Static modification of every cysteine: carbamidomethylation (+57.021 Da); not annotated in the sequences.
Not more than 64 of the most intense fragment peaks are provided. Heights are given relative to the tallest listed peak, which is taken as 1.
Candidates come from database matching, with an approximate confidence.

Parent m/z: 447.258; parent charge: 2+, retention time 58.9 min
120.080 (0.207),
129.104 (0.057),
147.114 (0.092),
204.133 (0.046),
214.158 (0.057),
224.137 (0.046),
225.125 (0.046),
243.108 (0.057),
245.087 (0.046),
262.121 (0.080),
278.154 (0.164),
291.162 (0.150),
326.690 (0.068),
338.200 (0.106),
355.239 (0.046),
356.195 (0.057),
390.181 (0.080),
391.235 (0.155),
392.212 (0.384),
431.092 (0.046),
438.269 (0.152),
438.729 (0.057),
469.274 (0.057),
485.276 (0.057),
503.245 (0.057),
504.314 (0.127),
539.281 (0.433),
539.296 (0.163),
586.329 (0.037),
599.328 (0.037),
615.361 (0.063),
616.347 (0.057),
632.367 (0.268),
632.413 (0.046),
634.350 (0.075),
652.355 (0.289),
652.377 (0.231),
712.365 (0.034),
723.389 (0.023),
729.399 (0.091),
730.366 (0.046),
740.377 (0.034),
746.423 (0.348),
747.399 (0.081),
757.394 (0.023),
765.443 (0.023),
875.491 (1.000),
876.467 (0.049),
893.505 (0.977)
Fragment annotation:
- y1, 147.11
- y2, 204.13
- y3, 291.16
- y4, 392.21
- y5, 539.28
- y6, 652.38
- y6^2, 326.69
- y7, 765.44
- b3, 355.24
- b7, 747.40
- y1-H2O, 129.10
- y6-H2O, 634.35
- b2-H2O, 224.14
- b2-NH3, 225.13
- b4-NH3, 485.28
- b5-NH3, 586.33
- b7-H2O, 729.40
- b7-NH3, 730.37
- a2, 214.16
- precursor, 893.51
- Imm-F, 120.08
Proposed peptide: QLLFTSGK, high, 99%
Modified residues: none; Formula: C41H68N10O12; Matched intensity: 47%; Bond coverage: 7 of 7; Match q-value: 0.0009; Source protein: Fructose-bisphosphate aldolase (D915_010447, A0A4E0RVU3); Species: Fasciola hepatica

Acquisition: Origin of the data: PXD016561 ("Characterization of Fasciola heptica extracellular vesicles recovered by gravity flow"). The sample material stems from Fasciola hepatica. Digest: trypsin.